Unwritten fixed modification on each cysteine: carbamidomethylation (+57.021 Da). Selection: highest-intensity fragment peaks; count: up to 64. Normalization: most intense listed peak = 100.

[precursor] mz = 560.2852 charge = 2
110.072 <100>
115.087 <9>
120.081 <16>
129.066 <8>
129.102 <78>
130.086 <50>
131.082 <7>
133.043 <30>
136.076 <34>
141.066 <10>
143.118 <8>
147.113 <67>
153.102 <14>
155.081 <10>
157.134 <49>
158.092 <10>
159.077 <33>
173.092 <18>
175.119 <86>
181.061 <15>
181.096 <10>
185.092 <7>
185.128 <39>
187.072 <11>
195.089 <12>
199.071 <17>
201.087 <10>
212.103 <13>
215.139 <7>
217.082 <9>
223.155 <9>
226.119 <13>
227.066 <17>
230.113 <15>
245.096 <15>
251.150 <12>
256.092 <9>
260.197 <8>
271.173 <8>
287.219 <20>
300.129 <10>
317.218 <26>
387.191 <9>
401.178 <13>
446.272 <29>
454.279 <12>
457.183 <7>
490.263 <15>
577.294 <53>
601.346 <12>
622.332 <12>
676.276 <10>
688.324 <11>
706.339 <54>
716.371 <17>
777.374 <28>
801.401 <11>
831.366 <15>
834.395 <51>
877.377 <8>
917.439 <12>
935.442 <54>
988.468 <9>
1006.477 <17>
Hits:
1. LATGAESSIDR 99%
Monoisotopic mass: 1118.5568 Da
Explained intensity: 37%
Bond coverage: 8 of 10
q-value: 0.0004
Measured neutral mass: 1118.556 Da
Peptide ends: one end was not made by the enzyme
Peak identities: 175.119 = y1, 490.263 = y4, 577.294 = y5, 706.339 = y6, 777.374 = y7, 834.395 = y8, 935.442 = y9, 1006.477 = y10, 185.128 = b2, 158.092 = y1-NH3, 688.324 = y6-H2O, 917.439 = y9-H2O, 988.468 = y10-H2O, 157.134 = a2, 212.103 = ATG-H2O internal, 230.113 = ATG internal

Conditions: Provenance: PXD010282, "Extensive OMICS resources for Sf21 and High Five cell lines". The study's record names Spodoptera frugiperda and Trichoplusia ni. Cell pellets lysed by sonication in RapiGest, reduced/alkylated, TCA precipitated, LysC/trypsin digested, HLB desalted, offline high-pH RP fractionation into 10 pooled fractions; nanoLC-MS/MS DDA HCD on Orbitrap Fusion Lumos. enzyme=trypsin. The peak lists were processed by MaxQuant, which moves fragments of known charge to their 1+ m/z.